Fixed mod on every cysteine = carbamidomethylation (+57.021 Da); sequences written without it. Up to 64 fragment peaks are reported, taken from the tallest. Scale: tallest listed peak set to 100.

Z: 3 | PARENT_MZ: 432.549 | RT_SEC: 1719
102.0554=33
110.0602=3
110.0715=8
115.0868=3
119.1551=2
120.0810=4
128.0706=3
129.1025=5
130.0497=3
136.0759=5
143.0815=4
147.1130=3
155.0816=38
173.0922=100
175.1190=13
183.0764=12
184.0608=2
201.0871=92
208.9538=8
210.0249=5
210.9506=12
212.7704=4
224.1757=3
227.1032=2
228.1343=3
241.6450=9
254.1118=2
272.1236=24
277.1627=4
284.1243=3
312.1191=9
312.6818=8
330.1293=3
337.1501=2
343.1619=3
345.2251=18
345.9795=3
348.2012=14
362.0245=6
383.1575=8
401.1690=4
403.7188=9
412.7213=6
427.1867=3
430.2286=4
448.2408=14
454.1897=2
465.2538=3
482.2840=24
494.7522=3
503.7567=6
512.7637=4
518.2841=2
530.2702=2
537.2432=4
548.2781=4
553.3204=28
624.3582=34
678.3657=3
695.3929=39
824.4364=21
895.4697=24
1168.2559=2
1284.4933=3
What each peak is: -
Putative peptide: no confident match

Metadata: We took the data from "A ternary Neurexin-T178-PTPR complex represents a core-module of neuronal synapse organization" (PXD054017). The study's record names Mus musculus and Rattus norvegicus. Multi-epitope affinity purifications with many antibodies against synaptic proteins, using solubilized mouse brain membranes, were analysed by label-free MS to map trans-synaptic protein networks; IgG and target-knockout APs serve as negative controls. Knockdown of the tetraspanin T178B in cultured neurons tested its role in the Neurexin-T178-PTPR core module. Enzyme: trypsin.